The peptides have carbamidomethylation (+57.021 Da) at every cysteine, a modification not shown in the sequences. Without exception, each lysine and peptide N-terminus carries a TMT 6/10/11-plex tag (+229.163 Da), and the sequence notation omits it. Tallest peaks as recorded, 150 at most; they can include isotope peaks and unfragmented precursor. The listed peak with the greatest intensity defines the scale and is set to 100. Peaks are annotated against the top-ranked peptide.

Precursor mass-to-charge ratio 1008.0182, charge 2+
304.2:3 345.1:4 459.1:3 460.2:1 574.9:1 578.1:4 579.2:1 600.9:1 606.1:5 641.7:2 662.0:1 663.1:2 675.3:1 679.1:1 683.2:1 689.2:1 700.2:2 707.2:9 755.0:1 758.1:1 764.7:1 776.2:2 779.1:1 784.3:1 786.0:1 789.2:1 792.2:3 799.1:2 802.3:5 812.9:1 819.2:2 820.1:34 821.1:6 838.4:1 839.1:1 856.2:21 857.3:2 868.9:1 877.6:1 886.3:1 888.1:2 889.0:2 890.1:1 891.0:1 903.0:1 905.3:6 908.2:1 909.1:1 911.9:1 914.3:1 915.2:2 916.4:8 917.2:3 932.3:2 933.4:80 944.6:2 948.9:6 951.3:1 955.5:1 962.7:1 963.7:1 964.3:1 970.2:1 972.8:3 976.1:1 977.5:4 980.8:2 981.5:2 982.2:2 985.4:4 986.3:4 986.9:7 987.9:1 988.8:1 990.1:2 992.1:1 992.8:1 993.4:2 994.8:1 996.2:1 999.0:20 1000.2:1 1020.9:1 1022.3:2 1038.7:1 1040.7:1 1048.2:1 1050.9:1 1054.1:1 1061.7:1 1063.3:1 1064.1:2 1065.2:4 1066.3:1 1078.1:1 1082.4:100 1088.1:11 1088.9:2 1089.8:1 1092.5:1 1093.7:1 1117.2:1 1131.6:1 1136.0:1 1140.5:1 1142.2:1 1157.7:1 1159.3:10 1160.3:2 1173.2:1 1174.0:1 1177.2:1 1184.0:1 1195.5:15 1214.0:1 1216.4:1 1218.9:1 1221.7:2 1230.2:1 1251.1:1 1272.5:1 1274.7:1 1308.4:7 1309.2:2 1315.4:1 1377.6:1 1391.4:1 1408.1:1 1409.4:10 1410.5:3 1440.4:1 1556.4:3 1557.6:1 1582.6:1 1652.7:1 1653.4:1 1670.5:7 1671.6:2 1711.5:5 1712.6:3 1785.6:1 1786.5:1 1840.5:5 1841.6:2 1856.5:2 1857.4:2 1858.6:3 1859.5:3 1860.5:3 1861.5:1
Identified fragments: 345.1 is b1, 459.1 is b2, 460.2 is b2 isotope, 578.1 is a3, 606.1 is b3, 707.2 is b4, 792.2 is a5, 802.3 is b5-H2O, 820.1 is b5, 821.1 is b5 isotope, 856.2 is y8, 857.3 is y8 isotope, 905.3 is a6, 916.4 is b6-NH3, 933.4 is b6, 985.4 is y9, 999.0 is prec-H2O^2, 1065.2 is y10-NH3, 1066.3 is y10-NH3 isotope, 1082.4 is y10, 1159.3 is b8, 1160.3 is b8 isotope, 1195.5 is y11, 1308.4 is y12, 1309.2 is y12 isotope, 1409.4 is y13, 1410.5 is y13 isotope, 1556.4 is y14, 1557.6 is y14 isotope, 1670.5 is y15, 1671.6 is y15 isotope, 1711.5 is b14, 1712.6 is b14 isotope
Candidate sequences:
  DNFTLIPEGVN[Ammonia-loss]GIEER	moderate, 70%
  anything else	very weak, 30%
Observed mass: 2014.022 Da

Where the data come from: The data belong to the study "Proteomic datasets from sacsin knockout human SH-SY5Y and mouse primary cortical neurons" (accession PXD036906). The biological source of the sample is Mus musculus. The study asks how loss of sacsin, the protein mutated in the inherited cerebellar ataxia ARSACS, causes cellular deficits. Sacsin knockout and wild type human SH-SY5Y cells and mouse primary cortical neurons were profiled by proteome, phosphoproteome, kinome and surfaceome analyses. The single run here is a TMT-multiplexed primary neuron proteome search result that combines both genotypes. The proteins had been digested by trypsin. These are CID spectra. Fragment masses are of low resolution, good to about 0.5 m/z.